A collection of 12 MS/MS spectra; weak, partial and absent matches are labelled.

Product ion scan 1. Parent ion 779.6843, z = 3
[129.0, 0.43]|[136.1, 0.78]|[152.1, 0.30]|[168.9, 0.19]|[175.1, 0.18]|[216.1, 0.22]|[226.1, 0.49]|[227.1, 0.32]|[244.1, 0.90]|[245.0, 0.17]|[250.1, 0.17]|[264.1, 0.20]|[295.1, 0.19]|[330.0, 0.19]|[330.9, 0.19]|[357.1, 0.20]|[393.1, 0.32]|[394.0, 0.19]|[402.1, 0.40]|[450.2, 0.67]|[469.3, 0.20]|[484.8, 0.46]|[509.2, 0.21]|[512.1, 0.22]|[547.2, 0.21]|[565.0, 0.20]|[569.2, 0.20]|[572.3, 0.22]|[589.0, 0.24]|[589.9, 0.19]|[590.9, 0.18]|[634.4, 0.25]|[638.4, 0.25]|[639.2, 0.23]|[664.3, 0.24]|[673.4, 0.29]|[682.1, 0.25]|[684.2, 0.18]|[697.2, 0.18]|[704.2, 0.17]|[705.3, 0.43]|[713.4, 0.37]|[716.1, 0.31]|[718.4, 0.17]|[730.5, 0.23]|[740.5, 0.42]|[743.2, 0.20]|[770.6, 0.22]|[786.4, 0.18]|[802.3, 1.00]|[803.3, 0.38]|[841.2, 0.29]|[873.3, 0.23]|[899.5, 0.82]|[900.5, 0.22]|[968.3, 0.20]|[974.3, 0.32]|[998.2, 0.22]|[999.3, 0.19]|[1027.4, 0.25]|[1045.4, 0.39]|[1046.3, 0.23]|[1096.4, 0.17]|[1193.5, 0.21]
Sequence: ATGDQDKEEAPQS(ph)PPASSATLR picked at isotope +1
Chance of being right: 0.99
Chemical formula: C92H151N28O41P | From protein: Protocadherin-12 (Pcdh12, O55134) | Residues the ladder does not order: A1-E9, P11-S13, S18-L21
Peak identities: 802.3 [y8], 899.5 [y9], 450.2 [y9^2], 484.8 [y10-H3PO4^2], 705.3 [y7], 1045.4 [b10], 803.3 [y8 iso1], 974.3 [b9 or b19^2], 634.4 [y6], 682.1 [y13^2], 1027.4 [b10-H2O], 1046.3 [b10 iso1], 900.5 [y9 iso1], 547.2 [y5], 968.3 [y10-H3PO4], 175.1 [y1]

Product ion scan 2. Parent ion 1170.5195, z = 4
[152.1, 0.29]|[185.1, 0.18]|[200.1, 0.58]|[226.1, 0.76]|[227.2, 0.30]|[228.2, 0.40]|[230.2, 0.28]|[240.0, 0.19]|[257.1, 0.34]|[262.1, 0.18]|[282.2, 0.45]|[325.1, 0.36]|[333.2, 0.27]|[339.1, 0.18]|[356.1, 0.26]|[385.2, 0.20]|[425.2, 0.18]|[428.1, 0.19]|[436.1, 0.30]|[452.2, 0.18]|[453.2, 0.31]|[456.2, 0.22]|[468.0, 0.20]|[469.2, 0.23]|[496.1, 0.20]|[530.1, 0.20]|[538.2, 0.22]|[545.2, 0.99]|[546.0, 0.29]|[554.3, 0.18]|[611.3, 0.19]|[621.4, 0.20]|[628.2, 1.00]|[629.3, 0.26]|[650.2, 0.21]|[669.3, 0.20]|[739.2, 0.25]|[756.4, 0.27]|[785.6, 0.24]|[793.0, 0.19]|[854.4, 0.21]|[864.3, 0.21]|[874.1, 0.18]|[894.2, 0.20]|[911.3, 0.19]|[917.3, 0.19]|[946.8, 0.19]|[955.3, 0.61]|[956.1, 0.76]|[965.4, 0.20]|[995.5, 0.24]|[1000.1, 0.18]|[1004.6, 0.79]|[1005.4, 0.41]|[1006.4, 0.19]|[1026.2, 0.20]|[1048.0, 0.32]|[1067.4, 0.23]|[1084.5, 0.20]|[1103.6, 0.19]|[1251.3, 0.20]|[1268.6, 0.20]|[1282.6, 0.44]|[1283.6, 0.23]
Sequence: none found

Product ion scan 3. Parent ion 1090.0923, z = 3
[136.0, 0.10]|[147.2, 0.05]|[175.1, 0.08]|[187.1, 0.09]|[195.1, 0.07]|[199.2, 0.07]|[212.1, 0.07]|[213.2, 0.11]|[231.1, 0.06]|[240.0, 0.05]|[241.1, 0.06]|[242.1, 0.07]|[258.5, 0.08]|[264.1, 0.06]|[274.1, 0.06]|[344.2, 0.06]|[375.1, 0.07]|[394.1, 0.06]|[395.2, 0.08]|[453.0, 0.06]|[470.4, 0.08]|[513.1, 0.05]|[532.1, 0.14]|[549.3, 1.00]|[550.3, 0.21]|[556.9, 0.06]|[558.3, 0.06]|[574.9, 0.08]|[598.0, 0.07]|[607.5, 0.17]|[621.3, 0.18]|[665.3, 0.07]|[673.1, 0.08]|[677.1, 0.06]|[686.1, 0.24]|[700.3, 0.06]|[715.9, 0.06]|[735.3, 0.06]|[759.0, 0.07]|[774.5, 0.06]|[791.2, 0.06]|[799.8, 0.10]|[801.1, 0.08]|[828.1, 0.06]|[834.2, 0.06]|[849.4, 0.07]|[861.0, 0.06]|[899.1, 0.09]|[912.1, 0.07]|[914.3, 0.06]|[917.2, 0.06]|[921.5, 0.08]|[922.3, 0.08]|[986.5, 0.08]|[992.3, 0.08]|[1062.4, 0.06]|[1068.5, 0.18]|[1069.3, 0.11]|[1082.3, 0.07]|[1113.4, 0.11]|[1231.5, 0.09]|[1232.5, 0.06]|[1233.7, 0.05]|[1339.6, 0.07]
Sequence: SAVHYDEDS(ph)GS(ph)EEETLQYFSAVDPNYR
Chance of being right: 0.50
Alternatives: SAVHYDEDS(ph)GSEEET(ph)LQYFSAVDPNYR [0.30]; SAVHYDEDSGS(ph)EEET(ph)LQYFSAVDPNYR [0.15]
From protein: Autophagy-related protein 2 homolog B (Atg2b, Q80XK6)
Peak identities (best match): 549.3 [y4], 550.3 [y4 iso1], 1068.5 [y9], 1069.3 [y9 iso1], 1113.4 [a10], 136.0 [imm(Y)], 1231.5 [y10], 899.1 [b15^2], 986.5 [b9-H3PO4], 175.1 [y1], 395.2 [b4], 921.5 [y8], 834.2 [y7], 1232.5 [y10 iso1], 558.3 [b5]

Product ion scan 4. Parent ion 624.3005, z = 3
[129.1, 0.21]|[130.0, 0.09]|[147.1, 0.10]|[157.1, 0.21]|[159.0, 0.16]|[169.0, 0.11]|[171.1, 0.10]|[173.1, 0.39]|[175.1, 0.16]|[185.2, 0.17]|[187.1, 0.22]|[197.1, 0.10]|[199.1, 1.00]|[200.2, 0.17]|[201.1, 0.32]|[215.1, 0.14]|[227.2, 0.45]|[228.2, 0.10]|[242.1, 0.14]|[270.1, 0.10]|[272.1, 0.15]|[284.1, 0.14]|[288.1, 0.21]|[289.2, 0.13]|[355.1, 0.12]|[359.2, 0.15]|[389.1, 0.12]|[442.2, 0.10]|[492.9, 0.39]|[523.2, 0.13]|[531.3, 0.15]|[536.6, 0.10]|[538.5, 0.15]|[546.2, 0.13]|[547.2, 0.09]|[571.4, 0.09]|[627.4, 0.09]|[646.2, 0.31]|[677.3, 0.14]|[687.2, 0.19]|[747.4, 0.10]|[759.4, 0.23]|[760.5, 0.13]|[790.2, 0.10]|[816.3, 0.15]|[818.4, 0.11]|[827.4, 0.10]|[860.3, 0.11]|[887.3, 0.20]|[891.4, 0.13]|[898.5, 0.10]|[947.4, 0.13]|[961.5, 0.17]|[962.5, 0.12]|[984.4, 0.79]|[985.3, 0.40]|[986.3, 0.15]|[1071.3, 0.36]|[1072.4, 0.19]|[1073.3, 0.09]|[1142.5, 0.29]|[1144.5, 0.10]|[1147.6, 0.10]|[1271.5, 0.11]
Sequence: unknown

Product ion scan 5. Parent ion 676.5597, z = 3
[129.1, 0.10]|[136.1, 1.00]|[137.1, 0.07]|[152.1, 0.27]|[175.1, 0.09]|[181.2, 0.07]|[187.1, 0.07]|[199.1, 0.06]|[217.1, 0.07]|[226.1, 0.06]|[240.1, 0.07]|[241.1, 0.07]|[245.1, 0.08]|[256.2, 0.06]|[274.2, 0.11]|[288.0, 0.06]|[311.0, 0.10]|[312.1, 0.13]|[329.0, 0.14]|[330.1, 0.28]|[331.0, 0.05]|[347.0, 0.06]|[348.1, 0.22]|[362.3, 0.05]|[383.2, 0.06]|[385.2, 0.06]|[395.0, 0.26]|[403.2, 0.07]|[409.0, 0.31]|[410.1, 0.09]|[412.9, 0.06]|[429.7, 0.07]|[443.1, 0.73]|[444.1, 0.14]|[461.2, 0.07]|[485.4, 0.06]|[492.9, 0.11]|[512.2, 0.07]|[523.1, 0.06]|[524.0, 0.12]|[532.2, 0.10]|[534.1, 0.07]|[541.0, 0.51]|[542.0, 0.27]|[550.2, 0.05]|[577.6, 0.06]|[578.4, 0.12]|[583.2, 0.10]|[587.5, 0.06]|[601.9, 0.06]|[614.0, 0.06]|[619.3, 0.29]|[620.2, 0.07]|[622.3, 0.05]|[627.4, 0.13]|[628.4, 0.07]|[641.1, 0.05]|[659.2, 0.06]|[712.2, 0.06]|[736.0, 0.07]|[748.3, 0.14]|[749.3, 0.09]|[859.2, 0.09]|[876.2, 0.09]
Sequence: unknown

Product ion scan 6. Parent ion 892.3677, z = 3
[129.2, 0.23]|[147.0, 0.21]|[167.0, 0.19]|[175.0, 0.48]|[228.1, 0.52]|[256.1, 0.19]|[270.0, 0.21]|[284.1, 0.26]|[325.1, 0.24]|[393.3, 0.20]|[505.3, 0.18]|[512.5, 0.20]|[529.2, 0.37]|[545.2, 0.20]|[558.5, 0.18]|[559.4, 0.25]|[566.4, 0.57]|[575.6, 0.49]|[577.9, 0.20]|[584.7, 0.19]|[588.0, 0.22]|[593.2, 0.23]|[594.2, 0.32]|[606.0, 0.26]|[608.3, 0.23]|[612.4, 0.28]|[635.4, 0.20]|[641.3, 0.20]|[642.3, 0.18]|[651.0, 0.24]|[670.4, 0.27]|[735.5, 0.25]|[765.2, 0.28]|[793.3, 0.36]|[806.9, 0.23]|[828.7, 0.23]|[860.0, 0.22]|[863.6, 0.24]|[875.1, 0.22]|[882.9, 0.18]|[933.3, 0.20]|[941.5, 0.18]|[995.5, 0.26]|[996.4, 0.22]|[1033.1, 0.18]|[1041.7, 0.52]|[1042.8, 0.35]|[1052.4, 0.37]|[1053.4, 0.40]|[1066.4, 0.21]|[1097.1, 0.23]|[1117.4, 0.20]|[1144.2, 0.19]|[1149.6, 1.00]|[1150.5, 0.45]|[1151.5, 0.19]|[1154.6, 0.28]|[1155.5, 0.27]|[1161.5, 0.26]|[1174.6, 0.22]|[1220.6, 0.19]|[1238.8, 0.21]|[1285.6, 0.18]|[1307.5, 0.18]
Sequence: unidentified

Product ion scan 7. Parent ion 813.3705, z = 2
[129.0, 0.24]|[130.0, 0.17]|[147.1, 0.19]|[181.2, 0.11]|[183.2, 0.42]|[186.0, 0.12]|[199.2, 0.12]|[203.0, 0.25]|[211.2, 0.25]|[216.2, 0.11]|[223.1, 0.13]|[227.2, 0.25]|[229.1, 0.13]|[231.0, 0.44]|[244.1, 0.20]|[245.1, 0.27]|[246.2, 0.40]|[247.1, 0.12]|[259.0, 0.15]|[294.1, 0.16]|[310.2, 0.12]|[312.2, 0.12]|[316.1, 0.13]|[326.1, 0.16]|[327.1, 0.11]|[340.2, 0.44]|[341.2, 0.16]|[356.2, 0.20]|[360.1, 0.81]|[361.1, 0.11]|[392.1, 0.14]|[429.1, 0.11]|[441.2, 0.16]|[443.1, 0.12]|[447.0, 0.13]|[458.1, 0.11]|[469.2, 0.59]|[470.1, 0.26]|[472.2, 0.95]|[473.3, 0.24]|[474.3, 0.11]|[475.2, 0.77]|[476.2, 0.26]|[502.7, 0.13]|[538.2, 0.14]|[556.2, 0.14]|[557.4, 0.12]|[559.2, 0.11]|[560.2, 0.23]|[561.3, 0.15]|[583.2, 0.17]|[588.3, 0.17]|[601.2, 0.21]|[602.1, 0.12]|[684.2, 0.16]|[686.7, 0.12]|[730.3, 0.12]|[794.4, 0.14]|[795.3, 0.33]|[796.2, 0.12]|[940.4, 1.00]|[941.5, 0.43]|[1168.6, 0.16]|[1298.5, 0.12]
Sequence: T(ph)FEDIPLEEPEVK
Chance of being right: 0.99
Chemical formula: C70H109N14O28P | From protein: Vascular endothelial growth factor receptor 2 (Kdr, P35918) | Residues the ladder does not order: T1-E3, D4-I5, P6-L7, P10-E11
Peak identities: 940.4 [y8], 472.2 [y4], 360.1 [b3-H3PO4], 475.2 [b4-H3PO4], 231.0 [b2-H3PO4], 941.5 [y8 iso1], 246.2 [y2], 476.2 [b4-H3PO4 iso1], 473.3 [y4 iso1], 129.0 [y1-H2O], 601.2 [y5], 147.1 [y1], 588.3 [b5-H3PO4], 1168.6 [y10], 229.1 [y2-NH3], 730.3 [y6], 361.1 [b3-H3PO4 iso1], 458.1 [b3]

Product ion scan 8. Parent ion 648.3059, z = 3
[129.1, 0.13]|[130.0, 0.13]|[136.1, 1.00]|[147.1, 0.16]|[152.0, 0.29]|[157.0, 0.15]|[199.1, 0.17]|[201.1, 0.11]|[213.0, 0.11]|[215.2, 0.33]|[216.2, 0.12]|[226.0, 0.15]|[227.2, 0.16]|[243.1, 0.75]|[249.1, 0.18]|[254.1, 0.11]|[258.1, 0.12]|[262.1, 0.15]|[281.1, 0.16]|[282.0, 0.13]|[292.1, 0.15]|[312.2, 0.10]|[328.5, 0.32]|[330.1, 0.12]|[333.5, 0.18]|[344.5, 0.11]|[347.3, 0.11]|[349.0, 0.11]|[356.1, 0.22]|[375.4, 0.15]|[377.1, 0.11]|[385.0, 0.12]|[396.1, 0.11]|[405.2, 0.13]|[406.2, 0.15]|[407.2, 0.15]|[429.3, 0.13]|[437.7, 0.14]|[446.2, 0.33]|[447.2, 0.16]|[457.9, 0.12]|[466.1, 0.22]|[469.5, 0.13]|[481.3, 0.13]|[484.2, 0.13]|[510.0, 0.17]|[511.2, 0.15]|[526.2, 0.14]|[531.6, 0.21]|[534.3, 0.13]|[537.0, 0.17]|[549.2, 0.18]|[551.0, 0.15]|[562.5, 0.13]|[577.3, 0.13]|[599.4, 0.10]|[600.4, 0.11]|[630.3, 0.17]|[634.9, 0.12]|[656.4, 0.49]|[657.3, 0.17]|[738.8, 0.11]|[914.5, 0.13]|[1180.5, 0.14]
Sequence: LEIYQSS(ph)QEEPIALDK
Chance of being right: 0.50
Alternatives: LEIYQS(ph)SQEEPIALDK [0.45]; LEIY(ph)QSSQEEPIALDK [0.05]
From protein: Nucleolar protein 4-like (Nol4l, Q6DIB4)
Peak identities (best match): 136.1 [imm(Y)], 243.1 [b2], 656.4 [y6], 215.2 [a2], 446.2 [y4], 328.5 [y6^2], 356.1 [b3], 466.1 [b8-H3PO4^2], 657.3 [y6 iso1], 147.1 [y1], 262.1 [y2], 129.1 [y1-H2O], 914.5 [y8], 457.9 [y8^2]

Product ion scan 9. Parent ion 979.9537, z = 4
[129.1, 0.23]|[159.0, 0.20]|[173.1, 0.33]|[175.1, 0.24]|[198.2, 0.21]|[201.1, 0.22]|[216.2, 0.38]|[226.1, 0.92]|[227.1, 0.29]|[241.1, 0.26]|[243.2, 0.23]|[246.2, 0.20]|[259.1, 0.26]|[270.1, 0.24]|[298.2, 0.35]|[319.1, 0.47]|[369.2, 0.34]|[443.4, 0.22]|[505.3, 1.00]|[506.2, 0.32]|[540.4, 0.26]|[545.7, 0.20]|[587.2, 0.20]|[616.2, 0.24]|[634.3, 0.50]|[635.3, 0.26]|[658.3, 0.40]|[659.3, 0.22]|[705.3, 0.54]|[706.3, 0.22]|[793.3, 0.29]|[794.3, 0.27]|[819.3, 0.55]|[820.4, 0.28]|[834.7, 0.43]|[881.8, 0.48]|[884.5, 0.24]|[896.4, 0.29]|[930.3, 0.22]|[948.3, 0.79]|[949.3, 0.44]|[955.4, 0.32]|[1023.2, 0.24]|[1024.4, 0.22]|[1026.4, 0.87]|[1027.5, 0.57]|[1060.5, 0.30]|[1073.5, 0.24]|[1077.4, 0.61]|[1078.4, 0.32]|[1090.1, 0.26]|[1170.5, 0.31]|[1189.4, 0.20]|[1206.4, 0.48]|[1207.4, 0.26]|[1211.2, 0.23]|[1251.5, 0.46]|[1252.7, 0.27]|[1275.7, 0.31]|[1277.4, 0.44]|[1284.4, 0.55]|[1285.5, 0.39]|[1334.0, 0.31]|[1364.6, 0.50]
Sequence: no confident match

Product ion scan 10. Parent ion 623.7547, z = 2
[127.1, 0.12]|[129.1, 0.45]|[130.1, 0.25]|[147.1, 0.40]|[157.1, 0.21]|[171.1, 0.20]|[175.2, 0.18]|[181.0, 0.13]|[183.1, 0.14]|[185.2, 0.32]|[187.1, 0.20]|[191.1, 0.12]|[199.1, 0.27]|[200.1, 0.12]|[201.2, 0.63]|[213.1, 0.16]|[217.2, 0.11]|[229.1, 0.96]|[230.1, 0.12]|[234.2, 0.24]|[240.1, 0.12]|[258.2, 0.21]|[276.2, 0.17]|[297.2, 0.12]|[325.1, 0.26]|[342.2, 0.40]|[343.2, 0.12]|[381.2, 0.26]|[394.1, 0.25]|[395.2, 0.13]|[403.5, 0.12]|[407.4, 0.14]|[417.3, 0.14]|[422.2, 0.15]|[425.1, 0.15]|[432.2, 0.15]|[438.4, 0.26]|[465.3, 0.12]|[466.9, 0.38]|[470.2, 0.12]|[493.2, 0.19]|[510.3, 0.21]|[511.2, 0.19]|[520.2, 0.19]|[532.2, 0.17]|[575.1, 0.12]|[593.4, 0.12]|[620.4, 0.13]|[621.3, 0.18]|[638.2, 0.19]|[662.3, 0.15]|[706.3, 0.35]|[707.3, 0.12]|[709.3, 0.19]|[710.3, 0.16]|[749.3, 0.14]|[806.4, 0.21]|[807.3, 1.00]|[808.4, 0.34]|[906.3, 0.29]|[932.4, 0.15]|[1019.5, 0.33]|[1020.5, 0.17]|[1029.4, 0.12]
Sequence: ESGS(ph)PAQEFSK
Chance of being right: 0.95
Chemical formula: C49H76N13O23P | From protein: Protein PRRC2B (Prrc2b, Q7TPM1) | Residues the ladder does not order: E1-S4
Peak identities: 129.1 [y1-H2O], 147.1 [y1], 466.9 [y9-H3PO4^2], 1019.5 [y10-H3PO4], 199.1 [b2-H2O], 381.2 [y3], 234.2 [y2], 510.3 [y4], 806.4 [y7], 520.2 [b5-H2O], 638.2 [y5], 709.3 [y6], 493.2 [y4-NH3], 621.3 [y5-NH3], 1020.5 [y10-H3PO4 iso1], 932.4 [y9-H3PO4], 217.2 [b2 or y2-NH3]

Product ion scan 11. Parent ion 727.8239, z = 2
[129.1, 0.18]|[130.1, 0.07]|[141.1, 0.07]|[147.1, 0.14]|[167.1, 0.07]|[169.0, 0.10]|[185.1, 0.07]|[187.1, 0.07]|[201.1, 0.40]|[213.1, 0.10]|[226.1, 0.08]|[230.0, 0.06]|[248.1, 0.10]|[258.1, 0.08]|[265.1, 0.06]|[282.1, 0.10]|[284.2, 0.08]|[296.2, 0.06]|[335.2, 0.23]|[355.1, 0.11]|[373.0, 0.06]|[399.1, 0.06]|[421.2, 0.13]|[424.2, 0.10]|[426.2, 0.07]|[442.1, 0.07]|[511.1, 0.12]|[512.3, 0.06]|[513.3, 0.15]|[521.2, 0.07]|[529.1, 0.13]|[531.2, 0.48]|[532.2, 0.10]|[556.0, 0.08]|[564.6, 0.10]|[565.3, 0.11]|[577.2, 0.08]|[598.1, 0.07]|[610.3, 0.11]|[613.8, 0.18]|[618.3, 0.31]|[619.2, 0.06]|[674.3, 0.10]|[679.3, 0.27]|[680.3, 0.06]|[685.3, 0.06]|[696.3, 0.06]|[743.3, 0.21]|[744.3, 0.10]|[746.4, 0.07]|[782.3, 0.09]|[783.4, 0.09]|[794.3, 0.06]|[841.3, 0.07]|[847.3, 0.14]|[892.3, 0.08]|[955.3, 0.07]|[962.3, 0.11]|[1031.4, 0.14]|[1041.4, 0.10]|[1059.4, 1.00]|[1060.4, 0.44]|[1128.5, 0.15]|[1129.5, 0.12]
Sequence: DIPS(ph)DTQSPVSTK
Chance of being right: 0.98
Chemical formula: C57H96N15O27P | From protein: Myb-binding protein 1A (Mybbp1a, Q7TPV4) | Residues the ladder does not order: D1-I2, P3-D5, P9-V10
Peak identities: 531.2 [y5], 201.1 [a2], 618.3 [y6], 679.3 [p-H3PO4^2], 335.2 [y3], 613.8 [y11^2], 129.1 [y1-H2O], 1128.5 [y11-H3PO4], 513.3 [y5-H2O], 147.1 [y1], 847.3 [y8], 1031.4 [y10-H3PO4], 565.3 [y10^2 or y11-H3PO4^2], 424.2 [y8^2], 532.2 [y5 iso1], 248.1 [y2], 746.4 [y7], 619.2 [y6 iso1]

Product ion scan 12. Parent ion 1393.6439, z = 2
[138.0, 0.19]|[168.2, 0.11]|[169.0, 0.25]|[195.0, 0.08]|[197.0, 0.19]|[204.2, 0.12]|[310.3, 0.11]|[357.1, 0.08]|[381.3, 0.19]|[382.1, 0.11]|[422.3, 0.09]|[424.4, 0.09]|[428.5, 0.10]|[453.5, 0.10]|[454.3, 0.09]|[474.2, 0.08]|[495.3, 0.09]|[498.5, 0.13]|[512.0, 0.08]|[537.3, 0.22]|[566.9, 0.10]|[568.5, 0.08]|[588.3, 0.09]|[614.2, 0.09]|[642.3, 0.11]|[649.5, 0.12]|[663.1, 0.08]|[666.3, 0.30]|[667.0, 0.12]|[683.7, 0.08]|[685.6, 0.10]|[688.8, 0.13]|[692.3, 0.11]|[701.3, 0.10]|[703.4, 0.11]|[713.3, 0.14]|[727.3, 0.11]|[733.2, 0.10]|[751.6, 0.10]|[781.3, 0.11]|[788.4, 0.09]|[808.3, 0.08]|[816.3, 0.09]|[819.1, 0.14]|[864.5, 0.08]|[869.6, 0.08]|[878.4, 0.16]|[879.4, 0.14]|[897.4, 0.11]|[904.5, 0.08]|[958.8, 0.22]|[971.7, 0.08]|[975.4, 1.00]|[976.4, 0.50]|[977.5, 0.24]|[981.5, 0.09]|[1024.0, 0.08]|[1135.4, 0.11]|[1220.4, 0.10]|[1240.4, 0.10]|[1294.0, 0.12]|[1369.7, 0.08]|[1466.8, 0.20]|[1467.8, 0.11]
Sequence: unassigned

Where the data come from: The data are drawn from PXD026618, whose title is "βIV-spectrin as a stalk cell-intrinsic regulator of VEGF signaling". The sample under study is from Mus musculus. The study asks how the cytoskeletal protein betaIV-spectrin regulates sprouting angiogenesis and VEGF receptor 2 signaling. Proteomes and phosphoproteomes of control and betaIV-spectrin knockdown (shRNA) mouse embryonic endothelial cells were compared by label-free LC-MS/MS. MS instrument: Orbitrap Fusion Lumos. Low-resolution MS/MS; allow 0.5 m/z on fragment masses.